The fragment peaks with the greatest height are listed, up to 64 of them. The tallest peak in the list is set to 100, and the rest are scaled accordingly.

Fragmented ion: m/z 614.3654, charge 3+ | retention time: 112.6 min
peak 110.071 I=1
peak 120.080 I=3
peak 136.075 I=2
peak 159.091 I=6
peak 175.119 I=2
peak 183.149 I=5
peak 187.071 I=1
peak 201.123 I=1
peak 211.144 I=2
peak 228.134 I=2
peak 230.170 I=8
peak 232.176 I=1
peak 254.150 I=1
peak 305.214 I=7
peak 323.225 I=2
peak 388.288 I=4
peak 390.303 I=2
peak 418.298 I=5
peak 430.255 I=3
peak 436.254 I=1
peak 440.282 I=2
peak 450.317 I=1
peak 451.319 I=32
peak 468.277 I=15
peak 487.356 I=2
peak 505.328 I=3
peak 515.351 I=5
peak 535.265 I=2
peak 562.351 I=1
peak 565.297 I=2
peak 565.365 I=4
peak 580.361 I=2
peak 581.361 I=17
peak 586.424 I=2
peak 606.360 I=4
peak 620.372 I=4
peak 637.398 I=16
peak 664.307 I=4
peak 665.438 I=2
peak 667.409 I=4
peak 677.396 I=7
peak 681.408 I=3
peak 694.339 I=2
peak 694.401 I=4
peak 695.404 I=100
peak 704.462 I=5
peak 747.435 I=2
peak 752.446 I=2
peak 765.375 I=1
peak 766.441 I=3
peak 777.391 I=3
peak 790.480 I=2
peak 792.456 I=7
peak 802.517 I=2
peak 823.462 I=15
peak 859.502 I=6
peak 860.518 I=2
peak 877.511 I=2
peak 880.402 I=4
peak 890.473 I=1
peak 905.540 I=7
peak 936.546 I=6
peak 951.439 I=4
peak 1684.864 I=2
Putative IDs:
1. (+304.21)-YLNPLLGEWK(+304.21) | confident
Mods: a TMTpro tag on the N-terminus and a TMTpro tag on K10
Molecular formula: C76[13C]14H139N15[15N]4O21
Calculated mass: 1840.0744 Da
Matched intensity: 69%
Bonds covered: 9 of 9
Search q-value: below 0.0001
Organism: Mus musculus
Measured neutral mass: 1840.074 Da
What each peak is:
- 451.319: y(1)+
- 637.398: y(2)+
- 766.441: y(3)+
- 823.462: y(4)+
- 936.546: y(5)+
- 468.277: b(1)+
- 581.361: b(2)+
- 695.404: b(3)+
- 792.456: b(4)+
- 905.540: b(5)+
- 620.372: y(2)-NH3+
- 677.396: b(3)-H2O+
- 440.282: a(1)+
- 667.409: a(3)+
- 183.149: int PL-CO
- 187.071: int GE
- 211.144: int PL
- 228.134: int LN
- 136.075: Imm-Y
- 159.091: Imm-W
- 305.214: cleaved tag

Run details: Biological source: Mus musculus. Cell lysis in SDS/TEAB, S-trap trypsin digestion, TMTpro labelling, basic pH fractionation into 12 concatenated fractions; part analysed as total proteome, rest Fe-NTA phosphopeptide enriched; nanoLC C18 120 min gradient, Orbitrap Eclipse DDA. Recorded for this sample: material: chondrocytes; extract: total protein (unenriched); fraction: 09. Proteins were cut into peptides with trypsin.